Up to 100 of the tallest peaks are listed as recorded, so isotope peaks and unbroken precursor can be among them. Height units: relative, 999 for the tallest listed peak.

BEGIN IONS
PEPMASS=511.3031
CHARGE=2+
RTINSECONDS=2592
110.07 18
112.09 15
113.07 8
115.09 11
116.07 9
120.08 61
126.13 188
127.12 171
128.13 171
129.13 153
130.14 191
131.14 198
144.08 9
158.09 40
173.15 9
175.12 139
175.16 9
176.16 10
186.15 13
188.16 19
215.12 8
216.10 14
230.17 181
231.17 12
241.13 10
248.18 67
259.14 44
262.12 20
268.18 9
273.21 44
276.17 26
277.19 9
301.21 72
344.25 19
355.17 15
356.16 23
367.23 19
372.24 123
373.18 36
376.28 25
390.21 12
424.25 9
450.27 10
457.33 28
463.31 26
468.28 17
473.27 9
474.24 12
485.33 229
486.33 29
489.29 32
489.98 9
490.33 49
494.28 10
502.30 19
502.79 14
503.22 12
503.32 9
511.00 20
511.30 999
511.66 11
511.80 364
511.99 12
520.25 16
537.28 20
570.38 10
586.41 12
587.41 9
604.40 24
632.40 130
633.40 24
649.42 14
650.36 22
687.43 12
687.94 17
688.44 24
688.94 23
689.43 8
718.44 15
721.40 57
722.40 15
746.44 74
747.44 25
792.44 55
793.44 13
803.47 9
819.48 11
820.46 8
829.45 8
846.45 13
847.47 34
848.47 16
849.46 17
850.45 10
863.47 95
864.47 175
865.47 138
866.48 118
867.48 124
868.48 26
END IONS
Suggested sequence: [+229.1629]-AALFNTR
Confidence: very strong
Calculated mass: 1020.5919 Da
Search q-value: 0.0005
Order taken from the database: none
What each peak is: y_1 175.12, y_2 276.17, y_3 390.21, y_4 537.28, y_5 650.36, y_6 721.40, b_1 301.21, b_2 372.24, b_3 485.33, b_4 632.40, b_5 746.44, y_1-NH3 158.09, y_2-NH3 259.14, y_3-NH3 373.18, y_4-NH3 520.25, a_1 273.21, a_2 344.25, a_3 457.33, a_4 604.40, a_5 718.44, prec-H2O++ 502.30, prec-NH3++ 502.79, prec++ 511.30, internal NT 216.10, internal FN 262.12, R-NH3 immonium 112.09, F immonium 120.08, intact tag 230.17, tag reporter 126.13, tag reporter 127.12, tag reporter 128.13, tag reporter 129.13, tag reporter 130.14, tag reporter 131.14, intact tag M+1 231.17, b_3 M+1 486.33, prec++ M+1 511.80, b_4 M+1 633.40, y_6 M+1 722.40, b_5 M+1 747.44

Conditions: Organisms in this study: Homo sapiens and Mus musculus. Recorded for this sample: method: TMT isobaric labelling, high pH reversed-phase fractionation, nanoLC-MS/MS DDA; fraction: fraction 3. The enzyme used for digestion was trypsin. Which fragmentation method? HCD.